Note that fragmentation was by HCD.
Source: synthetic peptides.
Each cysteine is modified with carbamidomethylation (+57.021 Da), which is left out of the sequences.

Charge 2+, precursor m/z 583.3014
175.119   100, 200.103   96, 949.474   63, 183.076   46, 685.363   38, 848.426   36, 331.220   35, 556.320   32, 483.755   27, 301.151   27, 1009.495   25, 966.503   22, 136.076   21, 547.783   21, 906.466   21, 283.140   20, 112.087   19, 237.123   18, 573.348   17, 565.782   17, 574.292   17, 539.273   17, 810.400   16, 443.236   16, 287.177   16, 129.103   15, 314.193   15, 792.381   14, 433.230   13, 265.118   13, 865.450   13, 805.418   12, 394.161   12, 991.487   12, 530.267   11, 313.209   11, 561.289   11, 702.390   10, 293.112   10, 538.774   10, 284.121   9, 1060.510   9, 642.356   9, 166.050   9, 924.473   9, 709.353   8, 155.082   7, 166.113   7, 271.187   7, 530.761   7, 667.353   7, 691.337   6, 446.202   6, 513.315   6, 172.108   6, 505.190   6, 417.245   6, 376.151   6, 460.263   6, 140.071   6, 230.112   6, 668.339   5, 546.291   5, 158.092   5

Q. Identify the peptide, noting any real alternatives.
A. AQTYELERR (confidence 0.99)

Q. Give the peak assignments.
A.
| m/z | ion |
|---|---|
| 175.12 | y1 |
| 200.10 | b2 |
| 949.47 | y7-NH3 |
| 183.08 | b2-NH3 |
| 685.36 | y5-NH3 |
| 848.43 | y6-NH3 |
| 331.22 | y2 |
| 556.32 | y4-NH3 |
| 483.76 | y7^2 |
| 301.15 | b3 |
| 966.50 | y7 |
| 136.08 | imm. Y |
| 547.78 | y8^2 |
| 283.14 | b3-H2O |
| 112.09 | imm. R-NH3 |
| 237.12 | internal TY-CO |
| 573.35 | y4 |
| 574.29 | parent-H2O^2 |
| 539.27 | y8-NH3^2 |
| 443.24 | y3-NH3 |
| 287.18 | y4^2 |
| 314.19 | y2-NH3 |
| 433.23 | y6^2 |
| 265.12 | internal TY |
| 865.45 | y6 |
| 394.16 | internal TYE |
| 991.49 | b8 |
| 313.21 | y2-H2O |
| 702.39 | y5 |
| 293.11 | internal YE |
| 538.77 | y8-H2O^2 |
| 284.12 | b3-NH3 |
| 446.20 | b4-H2O |
| 172.11 | a2 |
| 376.15 | internal TYE-H2O |
| 460.26 | y3 |
| 230.11 | internal QT |
| 158.09 | y1-NH3 |